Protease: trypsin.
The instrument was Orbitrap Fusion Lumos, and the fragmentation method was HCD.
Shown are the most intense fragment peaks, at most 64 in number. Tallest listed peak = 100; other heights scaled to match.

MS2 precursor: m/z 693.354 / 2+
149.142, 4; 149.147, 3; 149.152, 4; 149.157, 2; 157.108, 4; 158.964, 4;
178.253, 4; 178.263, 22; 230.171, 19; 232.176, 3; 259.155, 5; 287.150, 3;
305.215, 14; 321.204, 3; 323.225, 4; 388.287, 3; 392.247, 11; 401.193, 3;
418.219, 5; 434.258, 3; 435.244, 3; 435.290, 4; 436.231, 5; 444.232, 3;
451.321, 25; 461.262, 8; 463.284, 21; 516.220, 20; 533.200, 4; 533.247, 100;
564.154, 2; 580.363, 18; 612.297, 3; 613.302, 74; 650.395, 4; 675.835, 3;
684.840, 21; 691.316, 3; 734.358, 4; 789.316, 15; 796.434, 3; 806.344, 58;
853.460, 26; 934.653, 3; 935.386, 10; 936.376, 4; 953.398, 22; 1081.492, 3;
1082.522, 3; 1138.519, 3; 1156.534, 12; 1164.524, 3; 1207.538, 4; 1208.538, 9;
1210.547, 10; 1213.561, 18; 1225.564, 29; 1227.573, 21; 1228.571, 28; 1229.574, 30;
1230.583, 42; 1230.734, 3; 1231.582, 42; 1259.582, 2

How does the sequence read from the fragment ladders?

The precursor is at m/z 693.354, its charge is 2+, and its neutral mass is 1384.693 Da.

y series from the C-terminal end, starting value H2O + H+ (19.018):
y1 451.321: +432.303 = K(+304.21)
y2 580.363: +129.042 = E
y4 796.434: +216.071 = possibly D + T, or E + S
y5 853.460: +57.026 = G
y7 1082.522: +229.062 = possibly D + N
How far from the last y ion to MH+? 303.18 = possibly F + R

b fragments, read from the N-terminus, starting with one proton (1.007):
b? 418.219: +417.212 = a gap of unknown composition
b? 533.247: +115.028 = D
b? 691.316: +158.069 = possibly A + S, or G + T
b? 806.344: +115.028 = D
b? 935.386: +129.042 = E
From the final b ion to the full peptide (MH+, water subtracted): 432.30 = K(+304.21)

The complement of y 1082.522 lies 114.03 from b 418.219: N
The complement of y 796.434 lies 101.04 from b 691.316: T

Partial sequence: <gap 303.18>NDGTDEK(tmtpro).

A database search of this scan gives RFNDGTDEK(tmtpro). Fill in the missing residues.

Gap 303.18 -> RF (303.170)
The whole peptide comes to 1384.691 Da, against 1384.693 measured.

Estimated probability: 99%
Fragment ions: 287.150 b2-NH3, 305.215 cleaved tag, 401.193 b3-NH3, 418.219 b3, 451.321 y1, 516.220 b4-NH3, 533.247 b4, 580.363 y2, 684.840 precursor-NH3^2, 691.316 b6, 789.316 b7-NH3, 796.434 y4, 806.344 b7, 853.460 y5, 935.386 b8, 1082.522 y7